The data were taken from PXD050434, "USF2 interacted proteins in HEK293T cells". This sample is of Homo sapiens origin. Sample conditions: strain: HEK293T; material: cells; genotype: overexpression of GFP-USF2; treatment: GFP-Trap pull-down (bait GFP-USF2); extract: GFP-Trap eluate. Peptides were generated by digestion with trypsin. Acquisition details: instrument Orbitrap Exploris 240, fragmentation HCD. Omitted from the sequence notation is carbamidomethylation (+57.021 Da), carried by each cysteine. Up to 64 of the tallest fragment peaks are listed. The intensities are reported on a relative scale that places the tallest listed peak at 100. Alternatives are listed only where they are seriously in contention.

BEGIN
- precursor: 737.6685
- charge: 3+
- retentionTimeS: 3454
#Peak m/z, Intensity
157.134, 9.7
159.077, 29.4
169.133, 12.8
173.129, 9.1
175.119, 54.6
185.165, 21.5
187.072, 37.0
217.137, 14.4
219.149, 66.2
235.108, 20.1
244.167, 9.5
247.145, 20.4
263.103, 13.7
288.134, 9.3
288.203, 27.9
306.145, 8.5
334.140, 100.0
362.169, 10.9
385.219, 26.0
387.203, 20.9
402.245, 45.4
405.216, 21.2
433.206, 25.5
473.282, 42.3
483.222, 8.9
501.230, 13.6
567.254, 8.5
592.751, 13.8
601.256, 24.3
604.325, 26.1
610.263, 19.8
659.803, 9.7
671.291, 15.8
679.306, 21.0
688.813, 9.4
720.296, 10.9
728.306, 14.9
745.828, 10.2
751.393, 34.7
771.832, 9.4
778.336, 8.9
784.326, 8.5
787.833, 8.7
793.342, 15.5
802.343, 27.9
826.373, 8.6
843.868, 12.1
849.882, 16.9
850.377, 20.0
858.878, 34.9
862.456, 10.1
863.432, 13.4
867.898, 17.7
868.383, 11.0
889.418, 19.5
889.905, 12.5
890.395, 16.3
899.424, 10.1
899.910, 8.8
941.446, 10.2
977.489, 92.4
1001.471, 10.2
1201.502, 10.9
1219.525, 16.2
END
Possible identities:
1. ADFVLMDTVSMPEFMANLR + an aluminium ion in place of three protons (+23.958 Da) (site open) (prob. 0.90)
Species: Homo sapiens
Precursor neutral mass: 2209.984 Da
Marked peaks: 175.119 -> y1, 288.203 -> y2, 402.245 -> y3, 473.282 -> y4, 604.325 -> y5, 751.393 -> y6, 501.230 -> y8^2, 1219.525 -> y10, 610.263 -> y10^2, 659.803 -> y11^2, 889.905 -> y15^2, 187.072 -> b2, 334.140 -> b3, 433.206 -> b4, 385.219 -> y3-NH3, 1201.502 -> y10-H2O, 601.256 -> y10-H2O^2, 159.077 -> a2, 306.145 -> a3, 405.216 -> a4, 219.149 -> int FV-CO, 235.108 -> int DF-CO, 247.145 -> int FV, 263.103 -> int DF, 362.169 -> int DFV